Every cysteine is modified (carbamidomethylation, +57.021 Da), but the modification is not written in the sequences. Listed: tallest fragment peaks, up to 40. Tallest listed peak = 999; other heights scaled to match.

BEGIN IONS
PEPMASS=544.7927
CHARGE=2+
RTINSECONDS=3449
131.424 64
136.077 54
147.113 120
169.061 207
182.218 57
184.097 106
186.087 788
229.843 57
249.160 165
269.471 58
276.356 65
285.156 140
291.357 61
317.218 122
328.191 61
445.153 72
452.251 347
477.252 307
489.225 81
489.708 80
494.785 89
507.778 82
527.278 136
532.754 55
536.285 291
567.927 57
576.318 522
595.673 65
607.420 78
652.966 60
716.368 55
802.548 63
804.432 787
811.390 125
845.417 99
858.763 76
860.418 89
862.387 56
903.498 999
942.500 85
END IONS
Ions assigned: 147.11 y1, 317.22 y3, 477.25 y4, 576.32 y5, 804.43 y6, 903.50 y7, 452.25 y7++, 186.09 b2, 285.16 b3, 169.06 b2-NH3
Proposed peptide: GQVK[Succinyl]VCAVK [0.99]
PTMs: succinylation on K4
Molecular formula: C46H81N13O15S
Theoretical neutral mass: 1087.5696 Da
Precursor error: +1.2 ppm
Bonds covered: 6 of 8

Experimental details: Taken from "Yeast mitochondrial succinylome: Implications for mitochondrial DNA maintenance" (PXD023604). The sample under study is from Saccharomyces cerevisiae. The study maps lysine succinylation of proteins in purified mitochondria of Saccharomyces cerevisiae. Mitoplasts from wild type and an LSC1 deletion strain (succinyl-CoA ligase subunit) were analysed in biological triplicates, with anti-succinyllysine enrichment and a protein background aliquot. The sample: material: mitochondria (mitoplasts); genotype: wild type; extract: anti-succinyllysine enrichment. Peptides were generated by digestion with trypsin. Spectra were recorded on LTQ Orbitrap Elite using HCD fragmentation.